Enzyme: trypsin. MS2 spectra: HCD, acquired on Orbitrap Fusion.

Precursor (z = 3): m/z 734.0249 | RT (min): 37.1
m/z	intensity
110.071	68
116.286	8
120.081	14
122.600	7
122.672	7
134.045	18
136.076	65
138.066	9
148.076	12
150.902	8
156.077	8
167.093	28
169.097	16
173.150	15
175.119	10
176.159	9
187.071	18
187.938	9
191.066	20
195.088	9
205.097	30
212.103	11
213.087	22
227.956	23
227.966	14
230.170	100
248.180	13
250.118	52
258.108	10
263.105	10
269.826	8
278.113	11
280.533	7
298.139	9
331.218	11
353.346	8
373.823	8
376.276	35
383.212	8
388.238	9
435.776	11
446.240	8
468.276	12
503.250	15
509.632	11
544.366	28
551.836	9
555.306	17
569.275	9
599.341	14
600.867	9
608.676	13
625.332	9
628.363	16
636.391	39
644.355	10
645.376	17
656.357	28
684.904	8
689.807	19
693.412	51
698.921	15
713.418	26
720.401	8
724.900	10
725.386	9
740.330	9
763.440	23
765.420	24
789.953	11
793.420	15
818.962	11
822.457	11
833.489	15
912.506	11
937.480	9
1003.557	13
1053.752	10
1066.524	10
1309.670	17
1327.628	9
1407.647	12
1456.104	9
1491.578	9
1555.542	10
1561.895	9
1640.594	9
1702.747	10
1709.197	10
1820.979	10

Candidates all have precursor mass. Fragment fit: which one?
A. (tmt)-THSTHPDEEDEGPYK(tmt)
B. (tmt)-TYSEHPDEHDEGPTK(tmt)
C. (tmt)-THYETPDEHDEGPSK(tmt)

Option A, (tmt)-THSTHPDEEDEGPYK(tmt).

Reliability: almost certain
Ion assignments: 376.276 y1 +K(tmt); 636.391 y3 +PY; 693.412 y4 +G; 822.457 y5 +E; 937.480 y6 +D; 1066.524 y7 +E; 1407.647 y10 +PDE; 331.218 b1 +(tmt)-T; 468.276 b2 +H; 555.306 b3 +S; 656.357 b4 +T; 793.420 b5 +H; 503.250 b7(2+) +PD; 689.807 b10(2+) +EED; 628.363 a4; 765.420 a5; 110.071 imm. H; 136.076 imm. Y; 230.170 cleaved tag